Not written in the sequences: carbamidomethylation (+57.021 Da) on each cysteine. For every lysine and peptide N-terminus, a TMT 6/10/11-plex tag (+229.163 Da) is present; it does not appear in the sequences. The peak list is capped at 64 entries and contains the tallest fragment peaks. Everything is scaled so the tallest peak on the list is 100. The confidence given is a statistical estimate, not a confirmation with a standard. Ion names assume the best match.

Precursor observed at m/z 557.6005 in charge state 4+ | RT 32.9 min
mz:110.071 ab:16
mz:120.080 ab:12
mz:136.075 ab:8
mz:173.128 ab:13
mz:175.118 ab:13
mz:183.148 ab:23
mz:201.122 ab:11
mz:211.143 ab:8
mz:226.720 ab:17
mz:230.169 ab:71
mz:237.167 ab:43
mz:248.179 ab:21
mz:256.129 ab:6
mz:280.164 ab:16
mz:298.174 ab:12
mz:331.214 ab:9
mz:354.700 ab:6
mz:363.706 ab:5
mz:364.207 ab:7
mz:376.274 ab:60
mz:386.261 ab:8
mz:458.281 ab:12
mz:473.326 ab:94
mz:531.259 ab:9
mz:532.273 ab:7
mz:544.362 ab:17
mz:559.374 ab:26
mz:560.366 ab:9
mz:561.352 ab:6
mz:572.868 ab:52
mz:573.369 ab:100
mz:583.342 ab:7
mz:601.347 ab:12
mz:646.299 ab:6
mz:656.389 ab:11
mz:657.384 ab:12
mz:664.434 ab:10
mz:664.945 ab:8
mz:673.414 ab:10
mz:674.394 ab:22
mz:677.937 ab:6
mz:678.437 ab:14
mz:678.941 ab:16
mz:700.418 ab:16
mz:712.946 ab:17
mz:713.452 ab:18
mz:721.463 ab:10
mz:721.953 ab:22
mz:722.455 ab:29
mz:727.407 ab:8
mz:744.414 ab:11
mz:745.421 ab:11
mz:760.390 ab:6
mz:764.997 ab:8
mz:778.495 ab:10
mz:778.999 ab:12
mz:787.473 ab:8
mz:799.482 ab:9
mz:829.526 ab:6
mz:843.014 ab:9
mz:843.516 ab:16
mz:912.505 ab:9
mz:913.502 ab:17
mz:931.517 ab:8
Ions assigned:
mz,ion
230.169,cleaved tag
237.167,y2^2
280.164,int PIS-18
298.174,int PIS
331.214,b1
376.274,y1
473.326,y2
544.362,y3
572.868,b6^2
674.394,b4
677.937,b8^2
787.473,b5
Sequence: TLETIKPISLEAPK
Probability: 0.99
Modifications: only the fixed ones | Precursor mass error: -3.5 ppm | Share of listed intensity explained: 37% | Bonds covered: 8 of 13 | Residues the ladder does not order: L2-T4, P7-I8, S9-E11

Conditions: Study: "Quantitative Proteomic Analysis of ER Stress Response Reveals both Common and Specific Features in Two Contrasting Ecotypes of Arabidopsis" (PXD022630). organism=Arabidopsis thaliana. Sample details: material: whole seedlings. Digestion enzyme: trypsin. For these measurements the instrument was Q Exactive and fragmentation was done by HCD.